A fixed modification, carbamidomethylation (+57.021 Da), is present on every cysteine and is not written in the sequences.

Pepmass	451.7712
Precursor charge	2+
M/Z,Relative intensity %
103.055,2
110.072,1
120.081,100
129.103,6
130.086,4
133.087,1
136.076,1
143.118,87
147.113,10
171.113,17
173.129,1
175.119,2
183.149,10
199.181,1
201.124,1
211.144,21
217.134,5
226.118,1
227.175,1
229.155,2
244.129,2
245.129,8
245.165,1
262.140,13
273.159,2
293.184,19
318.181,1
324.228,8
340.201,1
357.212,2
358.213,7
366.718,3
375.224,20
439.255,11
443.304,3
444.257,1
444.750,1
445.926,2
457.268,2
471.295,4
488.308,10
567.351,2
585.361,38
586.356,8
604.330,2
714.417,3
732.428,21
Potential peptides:
  K[Acetyl]FPLLSR, 90%
  [Acetyl]-KFPLLSR, 10%
Localization is not certain.
Mods: acetylation on K1 | Elemental formula: C43H71N11O10 | Theoretical neutral mass: 901.5385 Da | Mass error: -11.8 ppm | Bond coverage: 6 of 6 | Observed mass: 901.528 Da
Identified fragments (best match):
175.119: y1
262.140: y2
375.224: y3
488.308: y4
585.361: y5
293.184: y5++
732.428: y6
366.718: y6++
318.181: b2
244.129: y2-H2O
357.212: y3-H2O
471.295: y4-NH3
567.351: y5-H2O
714.417: y6-H2O
143.118: a1
173.129: int. LS-CO
183.149: int. PL-CO
199.181: int. LL-CO
201.124: int. LS
211.144: int. PL
227.175: int. LL
324.228: int. PLL
120.081: imm F
586.356: y5 M+1

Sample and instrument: The sample material stems from Oryza sativa. Experimental condition: strain: Zhonghua 11 (japonica); material: seedlings; extract: anti-FLAG immunoprecipitation, in-gel trypsin digest. Tandem mass spectra were obtained on LTQ Orbitrap Velos.